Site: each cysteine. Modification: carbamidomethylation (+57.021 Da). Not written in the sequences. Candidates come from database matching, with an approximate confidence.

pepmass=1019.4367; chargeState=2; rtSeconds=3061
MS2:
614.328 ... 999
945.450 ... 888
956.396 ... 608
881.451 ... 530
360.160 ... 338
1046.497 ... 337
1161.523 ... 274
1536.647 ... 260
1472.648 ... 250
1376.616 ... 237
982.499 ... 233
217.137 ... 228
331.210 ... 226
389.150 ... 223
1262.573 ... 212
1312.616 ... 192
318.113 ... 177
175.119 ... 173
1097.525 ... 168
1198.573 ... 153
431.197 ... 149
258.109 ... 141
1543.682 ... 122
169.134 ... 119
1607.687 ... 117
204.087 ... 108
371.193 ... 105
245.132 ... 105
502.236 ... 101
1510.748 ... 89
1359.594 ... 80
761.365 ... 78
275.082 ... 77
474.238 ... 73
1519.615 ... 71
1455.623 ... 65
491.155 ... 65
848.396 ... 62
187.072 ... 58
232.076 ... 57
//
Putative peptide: IMDAACNTDTPSM[Oxidation]PGEGVR, probability 0.99
Modifications: oxidation on M13
Error: -0.6 ppm
Explained intensity: 87%
Bonds covered: 14 of 18
Measured neutral mass: 2036.859 Da
Fragment assignments: y1 at 175.12; int(DA) at 187.07; a2 at 217.14; int(AC) at 232.08; b2 at 245.13; int(DAA) at 258.11; int(CN) at 275.08; int(MDA) at 318.11; y3 at 331.21; b3 at 360.16; int(MDAA) at 389.15; b4 at 431.20; a5 at 474.24; int(CNTD) at 491.16; b5 at 502.24; y6 at 614.33; y7 at 761.37; y8 at 848.40; y9-CH4SO at 881.45; y9 at 945.45; y10-CH4SO at 982.50; y10 at 1046.50; y11-CH4SO at 1097.53; y11 at 1161.52; y12-CH4SO at 1198.57; y12 at 1262.57; y13-CH4SO at 1312.62; y13-NH3 at 1359.59; y13 at 1376.62; y14-CH4SO at 1472.65; y14-NH3 at 1519.62; y14 at 1536.65; y15-CH4SO at 1543.68; y15 at 1607.69

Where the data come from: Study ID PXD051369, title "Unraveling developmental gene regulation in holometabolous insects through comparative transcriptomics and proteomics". This sample is of Bombyx mori origin. Experimental condition: material: whole animal; time: pupa, day 3 post-pupation; stage: pupa. Protease used: trypsin. The peptide ions were fragmented by HCD; the mass spectrometer was Orbitrap Exploris 480.